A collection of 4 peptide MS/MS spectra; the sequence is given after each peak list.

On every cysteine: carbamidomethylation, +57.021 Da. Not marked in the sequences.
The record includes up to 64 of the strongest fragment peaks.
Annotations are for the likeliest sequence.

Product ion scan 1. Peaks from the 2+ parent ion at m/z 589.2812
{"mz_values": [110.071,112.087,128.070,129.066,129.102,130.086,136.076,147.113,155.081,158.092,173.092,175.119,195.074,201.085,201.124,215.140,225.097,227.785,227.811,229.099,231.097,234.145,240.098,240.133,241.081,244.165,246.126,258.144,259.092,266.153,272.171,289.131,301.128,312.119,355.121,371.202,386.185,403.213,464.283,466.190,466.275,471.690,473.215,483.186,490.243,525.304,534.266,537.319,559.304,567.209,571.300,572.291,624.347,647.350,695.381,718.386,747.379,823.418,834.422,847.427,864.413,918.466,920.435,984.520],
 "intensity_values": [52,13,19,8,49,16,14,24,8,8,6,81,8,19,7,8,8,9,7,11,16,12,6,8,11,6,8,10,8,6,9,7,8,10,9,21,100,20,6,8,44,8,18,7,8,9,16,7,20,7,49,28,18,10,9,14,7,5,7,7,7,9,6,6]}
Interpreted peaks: imm H at 110.07, y1-H2O at 129.10, y1-NH3 at 130.09, imm Y at 136.08, y1 at 147.11, a2 at 231.10, y2 at 234.15, b2-H2O at 241.08, b2 at 259.09, b3-H2O at 312.12, y3 at 371.20, y4 at 534.27, y5 at 647.35, y6 at 718.39, y7 at 847.43, y8 at 918.47
Suggested sequence: EEAEALYHSK with an M+1 precursor
Match confidence: 90%
Modifications: none | Intensity explained: 29%
Likely also present: [Gln->pyro-Glu]-QNEQASAPPPR/2 at m/z 589.28, with y1 at 175.12, y2 at 272.17, y4 at 466.28, b4 at 483.19, y6 at 624.35, y7 at 695.38

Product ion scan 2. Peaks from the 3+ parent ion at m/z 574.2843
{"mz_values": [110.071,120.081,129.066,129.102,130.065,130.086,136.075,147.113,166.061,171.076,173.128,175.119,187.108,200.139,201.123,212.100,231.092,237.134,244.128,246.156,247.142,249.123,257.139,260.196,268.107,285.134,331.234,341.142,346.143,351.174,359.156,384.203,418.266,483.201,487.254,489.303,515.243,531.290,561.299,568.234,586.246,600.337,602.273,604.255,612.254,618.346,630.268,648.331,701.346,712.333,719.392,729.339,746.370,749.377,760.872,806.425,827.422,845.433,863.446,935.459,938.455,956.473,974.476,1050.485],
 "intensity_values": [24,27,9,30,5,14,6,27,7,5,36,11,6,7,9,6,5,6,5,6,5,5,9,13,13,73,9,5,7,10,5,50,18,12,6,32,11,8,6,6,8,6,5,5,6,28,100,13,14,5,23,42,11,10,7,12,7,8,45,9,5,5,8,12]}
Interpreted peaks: imm H at 110.07, imm F at 120.08, y1-H2O at 129.10, y1-NH3 at 130.09, y1 at 147.11, y4-NH3++ at 201.12, int. HV at 237.13, b4-H2O++ at 249.12, a2 at 257.14, y2 at 260.20, b2 at 285.13, y3 at 331.23, int. VMD at 346.14, int. EASA at 359.16, b3 at 384.20, y4 at 418.27, int. HVMD at 483.20, y10-H2O++ at 487.25, y5 at 489.30, b4 at 515.24, y6-H2O at 600.34, a5 at 602.27, b5-H2O at 612.25, y6 at 618.35, b5 at 630.27, a6 at 701.35, y7 at 719.39, b6 at 729.34, y8 at 806.43, y9-H2O at 845.43, y9 at 863.45, y10-NH3 at 974.48
Suggested sequence: FHVMDVQGSTEASAIK with an M+1 precursor
Match confidence: 90%
Modifications: none | Intensity explained: 72%
Likely also present: SLGVGEKDWTSSVEAR/3 at m/z 574.29, with y1 at 175.12, y2 at 246.16, y5 at 561.30, y6 at 648.33, y7 at 749.38, y8 at 935.46, y9 at 1050.49

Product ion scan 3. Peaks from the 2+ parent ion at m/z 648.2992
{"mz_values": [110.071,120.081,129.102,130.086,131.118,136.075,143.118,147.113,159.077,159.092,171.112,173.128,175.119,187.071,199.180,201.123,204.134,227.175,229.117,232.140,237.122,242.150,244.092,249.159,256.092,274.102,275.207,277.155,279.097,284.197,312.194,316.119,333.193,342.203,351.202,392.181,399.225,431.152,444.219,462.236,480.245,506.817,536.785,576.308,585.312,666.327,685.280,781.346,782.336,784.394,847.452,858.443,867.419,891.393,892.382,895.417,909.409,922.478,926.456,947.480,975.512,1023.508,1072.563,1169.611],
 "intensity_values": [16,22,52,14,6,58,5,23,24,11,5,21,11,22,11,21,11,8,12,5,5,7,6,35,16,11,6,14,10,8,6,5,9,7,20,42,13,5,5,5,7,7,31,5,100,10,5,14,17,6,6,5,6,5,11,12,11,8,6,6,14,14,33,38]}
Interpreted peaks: imm F at 120.08, y1-H2O at 129.10, y1-NH3 at 130.09, y1 at 147.11, a2 at 159.08, imm W at 159.09, b2 at 187.07, y2 at 204.13, b3-H2O at 256.09, b3 at 274.10, y3-H2O at 333.19, y3 at 351.20, int. DWE at 431.15, y4-H2O at 462.24, y4 at 480.25, y5 at 666.33, y6 at 781.35, y7-H2O at 891.39, y7-NH3 at 892.38, y7 at 909.41
Suggested sequence: DASLQDWEFGK
Match confidence: 99%
Modifications: none | Intensity explained: 31%
Likely also present: LYDILGVPPGASENELKK/3 at m/z 648.36, with y2 at 275.21, b2 at 277.16, b3 at 392.18, y7 at 847.45, y9 at 975.51, y10 at 1072.56, y11 at 1169.61

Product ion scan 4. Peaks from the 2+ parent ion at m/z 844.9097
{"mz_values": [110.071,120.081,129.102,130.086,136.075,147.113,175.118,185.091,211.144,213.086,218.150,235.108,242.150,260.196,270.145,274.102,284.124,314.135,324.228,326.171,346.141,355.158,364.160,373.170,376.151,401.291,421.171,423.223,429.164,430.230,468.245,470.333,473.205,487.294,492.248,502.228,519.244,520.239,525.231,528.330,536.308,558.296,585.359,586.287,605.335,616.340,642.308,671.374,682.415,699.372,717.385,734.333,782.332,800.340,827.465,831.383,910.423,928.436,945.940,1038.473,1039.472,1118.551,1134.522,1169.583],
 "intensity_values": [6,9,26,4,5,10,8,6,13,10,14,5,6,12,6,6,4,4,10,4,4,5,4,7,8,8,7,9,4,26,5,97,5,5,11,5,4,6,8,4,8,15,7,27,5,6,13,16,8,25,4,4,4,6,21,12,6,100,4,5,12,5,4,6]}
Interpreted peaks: imm F at 120.08, y1-H2O at 129.10, y1-NH3 at 130.09, y1 at 147.11, b2 at 235.11, int. SEG at 274.10, b3-H2O at 346.14, int. SEGV at 373.17, b4 at 421.17, a5 at 492.25, b5-H2O at 502.23, y4 at 519.24, b5 at 520.24, int. PPSQD at 525.23, y6 at 734.33, y7 at 831.38, y8-H2O at 910.42, y8 at 928.44, y9-H2O at 1038.47, y9-NH3 at 1039.47, y10 at 1169.58
Suggested sequence: FSEGVLQPPSQDQEK
Match confidence: 99%
Modifications: none | Intensity explained: 35%

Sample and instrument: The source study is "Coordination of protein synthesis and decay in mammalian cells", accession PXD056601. This one is from Mus musculus. Cleavage enzyme: trypsin. Instrument used: Orbitrap Exploris 480. Fragmentation used: HCD.